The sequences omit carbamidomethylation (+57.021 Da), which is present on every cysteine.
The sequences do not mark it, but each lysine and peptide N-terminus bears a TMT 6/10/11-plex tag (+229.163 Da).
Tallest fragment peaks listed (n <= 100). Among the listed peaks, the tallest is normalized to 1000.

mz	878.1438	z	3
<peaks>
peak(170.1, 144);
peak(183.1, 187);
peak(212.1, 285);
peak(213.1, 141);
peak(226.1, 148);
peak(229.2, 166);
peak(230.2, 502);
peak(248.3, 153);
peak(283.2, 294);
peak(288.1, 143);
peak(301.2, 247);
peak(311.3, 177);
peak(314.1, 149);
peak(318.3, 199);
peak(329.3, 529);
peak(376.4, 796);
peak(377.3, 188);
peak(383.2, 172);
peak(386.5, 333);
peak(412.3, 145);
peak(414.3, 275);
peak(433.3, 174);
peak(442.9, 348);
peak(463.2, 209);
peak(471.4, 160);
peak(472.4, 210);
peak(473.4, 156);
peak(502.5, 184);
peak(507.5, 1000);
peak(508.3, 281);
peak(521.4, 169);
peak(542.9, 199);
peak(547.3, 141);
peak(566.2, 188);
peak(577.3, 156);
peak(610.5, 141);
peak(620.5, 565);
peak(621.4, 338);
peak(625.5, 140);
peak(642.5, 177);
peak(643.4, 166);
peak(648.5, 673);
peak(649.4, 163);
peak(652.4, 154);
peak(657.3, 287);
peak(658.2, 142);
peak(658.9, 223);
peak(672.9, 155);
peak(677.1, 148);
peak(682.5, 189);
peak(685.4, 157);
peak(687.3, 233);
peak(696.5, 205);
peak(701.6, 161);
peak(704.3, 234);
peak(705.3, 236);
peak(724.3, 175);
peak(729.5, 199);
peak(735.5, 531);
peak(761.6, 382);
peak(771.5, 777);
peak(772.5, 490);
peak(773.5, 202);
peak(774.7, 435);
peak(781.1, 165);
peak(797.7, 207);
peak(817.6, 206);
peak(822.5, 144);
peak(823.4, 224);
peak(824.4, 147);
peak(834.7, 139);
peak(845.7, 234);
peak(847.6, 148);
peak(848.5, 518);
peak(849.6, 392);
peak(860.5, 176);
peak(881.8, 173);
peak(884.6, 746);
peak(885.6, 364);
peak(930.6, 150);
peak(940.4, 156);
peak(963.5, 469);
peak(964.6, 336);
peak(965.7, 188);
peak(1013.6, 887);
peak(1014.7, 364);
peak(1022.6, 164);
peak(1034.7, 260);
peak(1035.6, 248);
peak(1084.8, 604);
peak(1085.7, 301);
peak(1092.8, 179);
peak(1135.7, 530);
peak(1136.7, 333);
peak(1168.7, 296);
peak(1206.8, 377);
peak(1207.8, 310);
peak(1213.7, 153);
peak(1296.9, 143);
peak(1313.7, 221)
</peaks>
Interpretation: VPTDEIEAQTLATADLDLMK, confident
Monoisotopic mass: 2631.4083 Da | Precursor mass error: +0.5 ppm | Share of listed intensity explained: 47% | Bonds covered: 16 of 19 | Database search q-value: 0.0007 | Protein's organism: Homo sapiens | Measured neutral mass: 2631.410 Da | Order not shown by the fragments: P2-D4, Q9-T10
Explained peaks: 301.2 a1+; 329.3 b1+; 376.4 y1+; 377.3 y1+ 13C; 507.5 y2+; 508.3 y2+ 13C; 620.5 y3+; 642.5 b4+; 648.5 b10-H2O++; 735.5 y4+; 771.5 b5+; 772.5 b5+ 13C; 848.5 y5+; 884.6 b6+; 885.6 b6+ 13C; 963.5 y6+; 964.6 y6+ 13C; 1013.6 b7+; 1014.7 b7+ 13C; 1034.7 y7+; 1084.8 b8+; 1085.7 b8+ 13C; 1135.7 y8+; 1136.7 y8+ 13C; 1206.8 y9+; 1207.8 y9+ 13C; 1313.7 b10+

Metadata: Sample organism: Homo sapiens. The digesting enzyme was trypsin. Note that the data were acquired on Orbitrap Fusion with HCD fragmentation. Fragments were measured at unit resolution, so match them within 0.5 m/z.